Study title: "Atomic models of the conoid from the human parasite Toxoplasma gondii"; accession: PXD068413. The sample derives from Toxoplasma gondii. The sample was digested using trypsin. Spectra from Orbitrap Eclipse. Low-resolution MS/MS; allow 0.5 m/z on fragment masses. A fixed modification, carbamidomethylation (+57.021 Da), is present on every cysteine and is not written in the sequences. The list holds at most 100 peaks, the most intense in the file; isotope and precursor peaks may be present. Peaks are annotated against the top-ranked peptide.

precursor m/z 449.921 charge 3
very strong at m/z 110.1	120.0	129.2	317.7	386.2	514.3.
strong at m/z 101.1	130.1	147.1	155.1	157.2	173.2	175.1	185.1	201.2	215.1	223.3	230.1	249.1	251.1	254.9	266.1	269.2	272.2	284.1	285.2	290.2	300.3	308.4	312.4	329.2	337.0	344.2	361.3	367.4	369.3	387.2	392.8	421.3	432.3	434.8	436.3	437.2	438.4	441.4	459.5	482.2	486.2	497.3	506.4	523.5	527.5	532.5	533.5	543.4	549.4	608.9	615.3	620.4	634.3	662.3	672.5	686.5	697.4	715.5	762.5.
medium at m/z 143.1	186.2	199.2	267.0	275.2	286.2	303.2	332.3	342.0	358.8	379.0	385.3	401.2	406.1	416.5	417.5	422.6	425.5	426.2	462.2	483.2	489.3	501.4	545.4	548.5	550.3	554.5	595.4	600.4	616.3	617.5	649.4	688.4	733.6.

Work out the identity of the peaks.
110.1 -> H immonium | 143.1 -> a2 | 175.1 -> y1 | 272.2 -> y2 | 284.1 -> b3 | 329.2 -> y3 | 367.4 -> b7^2 | 386.2 -> y4 | 387.2 -> y4 isotope | 421.3 -> b4 | 514.3 -> y5 | 549.4 -> b5 | 615.3 -> y6 | 616.3 -> y6 isotope | 662.3 -> b6 | 686.5 -> y7

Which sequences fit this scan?
  IGIHQLATQGGPR	99%